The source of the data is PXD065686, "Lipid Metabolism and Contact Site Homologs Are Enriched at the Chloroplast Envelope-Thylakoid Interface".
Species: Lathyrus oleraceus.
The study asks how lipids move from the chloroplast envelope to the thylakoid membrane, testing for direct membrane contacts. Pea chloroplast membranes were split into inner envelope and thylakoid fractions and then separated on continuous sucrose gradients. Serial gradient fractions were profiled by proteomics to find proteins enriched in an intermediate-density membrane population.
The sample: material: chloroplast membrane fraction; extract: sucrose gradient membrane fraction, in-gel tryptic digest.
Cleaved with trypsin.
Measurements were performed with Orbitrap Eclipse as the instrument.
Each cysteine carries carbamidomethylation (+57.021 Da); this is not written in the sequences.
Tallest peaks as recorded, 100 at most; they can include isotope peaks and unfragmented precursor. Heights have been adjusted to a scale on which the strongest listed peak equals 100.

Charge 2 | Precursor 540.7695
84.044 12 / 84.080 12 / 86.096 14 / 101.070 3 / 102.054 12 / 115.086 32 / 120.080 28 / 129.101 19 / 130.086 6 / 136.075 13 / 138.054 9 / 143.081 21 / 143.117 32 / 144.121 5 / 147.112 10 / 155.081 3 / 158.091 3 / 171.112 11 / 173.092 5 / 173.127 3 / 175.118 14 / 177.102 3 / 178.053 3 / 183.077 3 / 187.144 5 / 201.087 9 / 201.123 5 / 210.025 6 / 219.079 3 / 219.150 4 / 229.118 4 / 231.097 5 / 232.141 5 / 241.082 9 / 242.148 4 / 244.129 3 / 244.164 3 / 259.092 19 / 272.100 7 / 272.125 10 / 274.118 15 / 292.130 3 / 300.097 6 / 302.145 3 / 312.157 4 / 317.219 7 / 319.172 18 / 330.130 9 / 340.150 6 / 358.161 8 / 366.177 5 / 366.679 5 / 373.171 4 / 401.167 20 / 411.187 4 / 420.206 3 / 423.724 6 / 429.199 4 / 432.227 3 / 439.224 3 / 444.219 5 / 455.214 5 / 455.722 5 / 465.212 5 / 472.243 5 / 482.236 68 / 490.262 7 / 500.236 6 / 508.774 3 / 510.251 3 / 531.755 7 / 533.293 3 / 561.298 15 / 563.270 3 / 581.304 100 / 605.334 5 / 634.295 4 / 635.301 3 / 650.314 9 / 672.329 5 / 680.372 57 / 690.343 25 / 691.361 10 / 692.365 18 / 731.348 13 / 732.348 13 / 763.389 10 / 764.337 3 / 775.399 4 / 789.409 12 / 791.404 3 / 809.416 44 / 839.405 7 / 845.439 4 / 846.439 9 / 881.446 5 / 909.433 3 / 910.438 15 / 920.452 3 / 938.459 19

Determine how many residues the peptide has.
The peptide is 10 residues long.

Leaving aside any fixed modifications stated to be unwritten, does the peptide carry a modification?
Nope.

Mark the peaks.
y1 +R 175.118, y2 +G 232.141, y3 +S 319.172, y4 +Y 482.236, y5 +V 581.304, y6 +V 680.372, y7 +E 809.416, y8 +E 938.459, b2 +AA 143.081, b3 +E 272.125, b4 +E 401.167, b5 +V 500.236, y1-NH3 158.091, y3-NH3 302.145, y4-NH3 465.212, y7-H2O 791.404, y8-H2O 920.452, a2 115.086, a3 244.129, a4 373.171, a5 472.243, int. AE-CO 173.092, int. AE-H2O 183.077, int. AE 201.087, int. EV-CO 201.123, int. EV 229.118, int. EE-CO 231.097, int. EE-H2O 241.082, int. EE 259.092, int. AEE 330.130, int. EEV-H2O 340.150, int. EEV 358.161, int. AEEV 429.199, imm(E-H2O) 84.044, imm(E) 102.054, imm(Y) 136.075

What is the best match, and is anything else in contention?
1. AAEEVVYSGR [secure, 99%]

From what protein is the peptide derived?
ATP-dependent zinc metalloprotease FTSH 9 (KIW84_054568, A0A9D4WTE8, Pisum sativum), residues 642 to 651.

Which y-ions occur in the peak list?
y1, y2, y3, y4, y5, y6, y7 and y8.